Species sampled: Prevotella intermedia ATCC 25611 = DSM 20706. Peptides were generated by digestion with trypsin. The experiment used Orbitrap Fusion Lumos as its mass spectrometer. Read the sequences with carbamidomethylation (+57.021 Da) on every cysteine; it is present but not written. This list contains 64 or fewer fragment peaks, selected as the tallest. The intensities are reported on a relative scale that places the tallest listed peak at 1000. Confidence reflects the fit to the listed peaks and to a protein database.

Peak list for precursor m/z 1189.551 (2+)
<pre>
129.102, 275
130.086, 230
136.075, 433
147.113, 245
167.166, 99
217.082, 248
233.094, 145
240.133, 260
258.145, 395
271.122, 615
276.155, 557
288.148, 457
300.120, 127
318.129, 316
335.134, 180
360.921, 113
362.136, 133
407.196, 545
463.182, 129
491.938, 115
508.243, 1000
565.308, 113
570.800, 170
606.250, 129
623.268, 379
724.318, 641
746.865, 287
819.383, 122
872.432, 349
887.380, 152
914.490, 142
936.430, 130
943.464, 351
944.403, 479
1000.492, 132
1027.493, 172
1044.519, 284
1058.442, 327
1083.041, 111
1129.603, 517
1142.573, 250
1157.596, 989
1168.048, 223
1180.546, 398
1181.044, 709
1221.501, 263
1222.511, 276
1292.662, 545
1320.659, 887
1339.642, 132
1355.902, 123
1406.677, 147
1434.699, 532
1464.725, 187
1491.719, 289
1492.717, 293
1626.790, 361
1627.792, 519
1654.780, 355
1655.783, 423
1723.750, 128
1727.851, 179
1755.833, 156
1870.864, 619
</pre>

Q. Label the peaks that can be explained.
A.
y1 +K: 147.113
y2 +E: 276.155
y3 +M: 407.196
y4 +T: 508.243
y5 +D: 623.268
y6 +T: 724.318
y7 +Y: 887.380
y8 +G: 944.403
y9 +N: 1058.442
y10 +Y: 1221.501
b2 +MR: 288.148
b8: 872.432
b9 +A: 943.464
b10 +T: 1044.519
b11 +L: 1157.596
b12 +Y: 1320.659
b13 +N: 1434.699
b14 +G: 1491.719
b15 +Y: 1654.780
b16 +T: 1755.833
b17 +D: 1870.864
y1-H2O: 129.102
y1-NH3: 130.086
y2-H2O: 258.145
b2-NH3: 271.122
b10-NH3: 1027.493
b15-NH3(2+): 819.383
a11: 1129.603
a12: 1292.662
a15: 1626.790
parent-H2O(2+): 1180.546
parent-NH3(2+): 1181.044
int. SE: 217.082
int. TM: 233.094
int. TSE-H2O: 300.120
int. TSE: 318.129
int. YNG: 335.134
int. TME: 362.136
imm Y: 136.075
y10 M+1: 1222.511
b14 M+1: 1492.717
a15 M+1: 1627.792
b15 M+1: 1655.783

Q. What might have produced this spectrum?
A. MRPGLTSEATLYNGYTDTMEK
ID confidence: confident